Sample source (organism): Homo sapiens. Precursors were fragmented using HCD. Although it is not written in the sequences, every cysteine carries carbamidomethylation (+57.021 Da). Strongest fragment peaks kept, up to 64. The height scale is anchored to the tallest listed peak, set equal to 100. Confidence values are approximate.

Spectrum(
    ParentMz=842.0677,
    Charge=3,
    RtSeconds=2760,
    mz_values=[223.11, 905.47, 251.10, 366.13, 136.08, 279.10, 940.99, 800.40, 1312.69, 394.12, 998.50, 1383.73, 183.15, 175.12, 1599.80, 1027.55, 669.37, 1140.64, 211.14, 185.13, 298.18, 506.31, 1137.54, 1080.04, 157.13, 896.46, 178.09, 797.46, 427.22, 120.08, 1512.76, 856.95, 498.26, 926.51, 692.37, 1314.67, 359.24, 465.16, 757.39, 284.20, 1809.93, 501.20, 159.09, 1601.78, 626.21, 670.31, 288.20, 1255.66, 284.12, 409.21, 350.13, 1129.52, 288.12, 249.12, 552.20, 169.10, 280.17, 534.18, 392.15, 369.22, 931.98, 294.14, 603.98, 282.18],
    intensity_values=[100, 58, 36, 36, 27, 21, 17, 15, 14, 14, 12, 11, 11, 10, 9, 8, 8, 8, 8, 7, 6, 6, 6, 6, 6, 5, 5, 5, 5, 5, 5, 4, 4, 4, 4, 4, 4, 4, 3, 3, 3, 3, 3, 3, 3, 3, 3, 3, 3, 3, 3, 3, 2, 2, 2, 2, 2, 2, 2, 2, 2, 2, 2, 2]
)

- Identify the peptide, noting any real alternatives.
  SYDYDAPLSEAGDLTEKYFALR, very strong, 99%

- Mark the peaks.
  120.08 -> imm(F), 136.08 -> imm(Y), 157.13 -> internal AL-CO, 169.10 -> internal AP, 175.12 -> y(1), 183.15 -> internal PL-CO, 185.13 -> internal AL, 211.14 -> internal PL, 223.11 -> a(2), 251.10 -> b(2), 279.10 -> internal YD, 280.17 -> internal PLS-H2O, 282.18 -> internal APL, 284.12 -> internal DAP, 288.12 -> internal SEA, 288.20 -> y(2), 298.18 -> internal PLS, 350.13 -> internal YDA, 359.24 -> y(3), 366.13 -> b(3), 369.22 -> internal APLS, 394.12 -> internal DYD, 427.22 -> internal PLSE, 465.16 -> internal DYDA, 498.26 -> internal PLSEA, 506.31 -> y(4), 626.21 -> b(5)-H2O, 669.37 -> y(5), 692.37 -> y(12) 2+, 797.46 -> y(6), 800.40 -> y(14) 2+, 856.95 -> y(15) 2+, 896.46 -> y(16)-H2O 2+, 905.47 -> y(16) 2+, 926.51 -> y(7), 931.98 -> y(17)-H2O 2+, 940.99 -> y(17) 2+, 998.50 -> y(18) 2+, 1027.55 -> y(8), 1080.04 -> y(19) 2+, 1137.54 -> y(20) 2+, 1140.64 -> y(9), 1255.66 -> y(10), 1312.69 -> y(11), 1383.73 -> y(12), 1512.76 -> y(13), 1599.80 -> y(14), 1809.93 -> y(16)